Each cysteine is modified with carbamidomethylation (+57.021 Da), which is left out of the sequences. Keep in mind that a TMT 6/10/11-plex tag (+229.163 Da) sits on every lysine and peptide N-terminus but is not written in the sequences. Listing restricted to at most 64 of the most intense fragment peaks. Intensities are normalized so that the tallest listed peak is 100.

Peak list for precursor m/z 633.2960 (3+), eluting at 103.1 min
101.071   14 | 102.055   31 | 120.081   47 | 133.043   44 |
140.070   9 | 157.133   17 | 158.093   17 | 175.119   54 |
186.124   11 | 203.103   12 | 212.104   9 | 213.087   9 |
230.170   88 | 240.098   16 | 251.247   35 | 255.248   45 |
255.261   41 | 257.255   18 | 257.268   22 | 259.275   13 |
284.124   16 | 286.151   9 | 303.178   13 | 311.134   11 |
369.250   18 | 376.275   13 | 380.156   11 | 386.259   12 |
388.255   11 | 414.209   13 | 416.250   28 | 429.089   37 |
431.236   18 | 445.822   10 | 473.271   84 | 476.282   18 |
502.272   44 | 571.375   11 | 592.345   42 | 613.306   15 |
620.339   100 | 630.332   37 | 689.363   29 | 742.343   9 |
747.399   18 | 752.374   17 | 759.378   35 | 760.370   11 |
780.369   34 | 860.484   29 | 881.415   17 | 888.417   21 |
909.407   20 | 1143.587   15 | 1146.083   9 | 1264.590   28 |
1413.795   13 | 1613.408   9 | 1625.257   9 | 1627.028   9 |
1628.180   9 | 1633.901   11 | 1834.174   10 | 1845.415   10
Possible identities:
#1 WGFCETEEQAQQR (99%)
Modified residues: only the fixed ones; Molecular formula: C78[13C]4H121N22[15N]O27S; Monoisotopic mass: 1896.8628 Da; Mass error: +1.8 ppm; Intensity explained: 58%; Protein: Protein sel-1 homolog 1 (A0A3Q2DFV6); Organism: Cyprinodon variegatus; Stretches of unproven order: none
Peak identities:
101.071 → immonium Q
102.055 → immonium E
120.081 → immonium F
133.043 → immonium C(cam)
158.093 → y(1)-NH3
175.119 → y(1)
230.170 → cleaved tag
286.151 → y(2)-NH3
303.178 → y(2)
388.255 → a(1)
414.209 → y(3)-NH3
416.250 → b(1)
431.236 → y(3)
473.271 → b(2)
502.272 → y(4)
592.345 → a(3)
613.306 → y(5)-NH3
620.339 → b(3)
630.332 → y(5)
742.343 → y(6)-NH3
752.374 → a(4)
759.378 → y(6)
780.369 → b(4)
881.415 → a(5)
888.417 → y(7)
909.407 → b(5)

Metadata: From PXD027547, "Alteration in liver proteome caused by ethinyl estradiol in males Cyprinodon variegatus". organism=Cyprinodon variegatus. The digest was prepared with trypsin. The spectra were recorded on LTQ Orbitrap Elite.